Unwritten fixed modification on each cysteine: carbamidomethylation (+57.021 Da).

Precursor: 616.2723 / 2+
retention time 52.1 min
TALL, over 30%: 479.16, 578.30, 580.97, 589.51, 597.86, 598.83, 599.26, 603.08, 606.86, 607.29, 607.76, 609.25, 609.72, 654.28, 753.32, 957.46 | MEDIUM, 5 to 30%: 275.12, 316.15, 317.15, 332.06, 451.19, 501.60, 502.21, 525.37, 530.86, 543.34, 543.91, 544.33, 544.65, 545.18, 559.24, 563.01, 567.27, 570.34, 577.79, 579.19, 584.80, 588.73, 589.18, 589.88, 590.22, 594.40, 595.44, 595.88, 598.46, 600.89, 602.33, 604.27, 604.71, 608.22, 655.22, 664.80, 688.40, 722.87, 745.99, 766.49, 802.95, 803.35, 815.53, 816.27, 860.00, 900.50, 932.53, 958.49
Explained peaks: 567.27 -> y4, 654.28 -> y5, 753.32 -> y6, 900.50 -> y7, 957.46 -> y8, 559.24 -> y9²⁺, 275.12 -> b2, 332.06 -> b3, 479.16 -> b4, 578.30 -> b5, 451.19 -> a4, 607.29 -> precursor-H2O²⁺, 579.19 -> b5 13C, 655.22 -> y5 13C, 958.49 -> y8 13C
Putative peptide: NCGFVSFMNR [high, 99%]
Modified residues: only the fixed ones
Monoisotopic mass: 1230.5274 Da
Error: +2.1 ppm
Matched intensity: 33%
Cleavages seen: 6 of 9
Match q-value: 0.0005
Measured neutral mass: 1230.530 Da
Order not shown by the fragments: F7-R10

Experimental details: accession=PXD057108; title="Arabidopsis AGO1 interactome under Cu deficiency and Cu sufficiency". In terms of species, the sample is from Arabidopsis thaliana. Recorded for this sample: strain: Col-0; material: seedlings; time: 12 days growth; extract: Strep-Tactin affinity purification of TST-AGO1 complexes. The digest was prepared with trypsin. These are CID spectra acquired on Orbitrap Fusion. Fragment masses are of low resolution, good to about 0.5 m/z.